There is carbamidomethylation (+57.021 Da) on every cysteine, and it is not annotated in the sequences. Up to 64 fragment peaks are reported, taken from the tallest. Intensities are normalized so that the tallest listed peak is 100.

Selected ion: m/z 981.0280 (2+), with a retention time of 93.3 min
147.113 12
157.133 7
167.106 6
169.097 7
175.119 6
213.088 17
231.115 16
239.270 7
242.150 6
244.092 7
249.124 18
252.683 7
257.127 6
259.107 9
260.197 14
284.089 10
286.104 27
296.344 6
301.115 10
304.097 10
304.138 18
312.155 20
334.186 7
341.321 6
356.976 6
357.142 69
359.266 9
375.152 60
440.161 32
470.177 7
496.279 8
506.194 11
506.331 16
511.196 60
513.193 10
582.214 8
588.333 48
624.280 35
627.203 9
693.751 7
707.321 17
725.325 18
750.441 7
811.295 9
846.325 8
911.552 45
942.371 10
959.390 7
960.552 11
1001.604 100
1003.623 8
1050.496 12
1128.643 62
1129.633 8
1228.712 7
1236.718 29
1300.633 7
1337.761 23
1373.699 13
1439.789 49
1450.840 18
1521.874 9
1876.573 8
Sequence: [Acetyl]-MEHAITPLDPLLPSGSLK - 90%
Modified residues: acetylation on the N-terminus; Chemical formula: C88H145N21O27S; Monoisotopic mass: 1960.0339 Da; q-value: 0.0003; Species: Bos taurus; Measured neutral mass: 1960.041 Da; Order not fixed by the main ion series: M1-H3, P7-D9, P10-L12, P13-S16
Interpreted peaks:
147.113 12 y1
157.133 7 unassigned
167.106 6 unassigned
169.097 7 unassigned
175.119 6 unassigned
213.088 17 unassigned
231.115 16 unassigned
239.270 7 unassigned
242.150 6 unassigned
244.092 7 unassigned
249.124 18 unassigned
252.683 7 unassigned
257.127 6 unassigned
259.107 9 unassigned
260.197 14 y2
284.089 10 unassigned
286.104 27 unassigned
296.344 6 unassigned
301.115 10 unassigned
304.097 10 unassigned
304.138 18 unassigned
312.155 20 unassigned
334.186 7 unassigned
341.321 6 unassigned
356.976 6 unassigned
357.142 69 unassigned
359.266 9 unassigned
375.152 60 unassigned
440.161 32 b3
470.177 7 unassigned
496.279 8 unassigned
506.194 11 unassigned
506.331 16 unassigned
511.196 60 b4
513.193 10 unassigned
582.214 8 unassigned
588.333 48 y6
624.280 35 b5
627.203 9 unassigned
693.751 7 unassigned
707.321 17 b6-H2O
725.325 18 b6
750.441 7 unassigned
811.295 9 unassigned
846.325 8 unassigned
911.552 45 y9
942.371 10 unassigned
959.390 7 unassigned
960.552 11 unassigned
1001.604 100 unassigned
1003.623 8 unassigned
1050.496 12 b9
1128.643 62 unassigned
1129.633 8 unassigned
1228.712 7 unassigned
1236.718 29 y12
1300.633 7 unassigned
1337.761 23 y13
1373.699 13 b12
1439.789 49 unassigned
1450.840 18 y14
1521.874 9 y15
1876.573 8 unassigned
Probable second peptide in the scan: EGDQTSNNIPADIVFVLK [z=2] - 359.266 (y3), 506.331 (y4), 846.325 (b8), 1001.604 (y9)

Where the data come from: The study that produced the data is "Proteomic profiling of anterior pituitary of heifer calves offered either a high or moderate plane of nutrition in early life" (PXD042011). Species sampled: Bos taurus. Sample details: material: anterior pituitary; time: 21 weeks of age. Enzyme used for proteolysis: trypsin. Recorded with HCD fragmentation (instrument: Q Exactive HF).